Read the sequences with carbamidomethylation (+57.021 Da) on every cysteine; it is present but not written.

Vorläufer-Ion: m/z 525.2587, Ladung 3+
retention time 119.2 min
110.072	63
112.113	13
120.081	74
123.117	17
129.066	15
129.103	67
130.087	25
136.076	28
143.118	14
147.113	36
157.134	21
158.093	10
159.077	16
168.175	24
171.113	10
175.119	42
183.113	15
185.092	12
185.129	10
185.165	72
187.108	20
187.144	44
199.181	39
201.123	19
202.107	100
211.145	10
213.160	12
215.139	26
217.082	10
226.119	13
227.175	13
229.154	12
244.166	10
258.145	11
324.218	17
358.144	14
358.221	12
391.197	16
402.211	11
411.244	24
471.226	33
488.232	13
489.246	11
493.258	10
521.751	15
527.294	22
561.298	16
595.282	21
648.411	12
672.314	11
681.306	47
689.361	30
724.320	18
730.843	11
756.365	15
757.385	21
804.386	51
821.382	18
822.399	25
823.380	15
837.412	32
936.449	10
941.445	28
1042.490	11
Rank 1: LVGDFTHDQAVSER (confident)
Mods: none | Chemical formula: C67H104N20O24 | Monoisotopic mass: 1572.7532 Da | Explained intensity: 37% | Protein: Nuclear pore complex protein Nup205 isoform X1 (nup205, A0A8M9PFD6) | Organism: Danio rerio | Neutral mass: 1572.754 Da | Order taken from the database: G3-D4, A10-V11, S12-E13
What each peak is:
110.072	63 (immonium H)
112.113	13 (?)
120.081	74 (immonium F)
123.117	17 (?)
129.066	15 (?)
129.103	67 (?)
130.087	25 (?)
136.076	28 (?)
143.118	14 (?)
147.113	36 (?)
157.134	21 (?)
158.093	10 (y1-NH3)
159.077	16 (?)
168.175	24 (?)
171.113	10 (?)
175.119	42 (y1)
183.113	15 (?)
185.092	12 (?)
185.129	10 (?)
185.165	72 (a2)
187.108	20 (?)
187.144	44 (?)
199.181	39 (?)
201.123	19 (?)
202.107	100 (?)
211.145	10 (?)
213.160	12 (b2)
215.139	26 (?)
217.082	10 (?)
226.119	13 (?)
227.175	13 (?)
229.154	12 (?)
244.166	10 (?)
258.145	11 (internal-AVS)
324.218	17 (?)
358.144	14 (?)
358.221	12 (?)
391.197	16 (y3)
402.211	11 (?)
411.244	24 (?)
471.226	33 (y8++)
488.232	13 (?)
489.246	11 (?)
493.258	10 (?)
521.751	15 (y9++)
527.294	22 (?)
561.298	16 (y5)
595.282	21 (y10++)
648.411	12 (?)
672.314	11 (?)
681.306	47 (y12++)
689.361	30 (y6)
724.320	18 (?)
730.843	11 (y13++)
756.365	15 (?)
757.385	21 (?)
804.386	51 (y7)
821.382	18 (?)
822.399	25 (?)
823.380	15 (?)
837.412	32 (?)
936.449	10 (?)
941.445	28 (y8)
1042.490	11 (y9)

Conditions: Species of origin: Danio rerio. The digesting enzyme was trypsin. Which instrument? Q Exactive.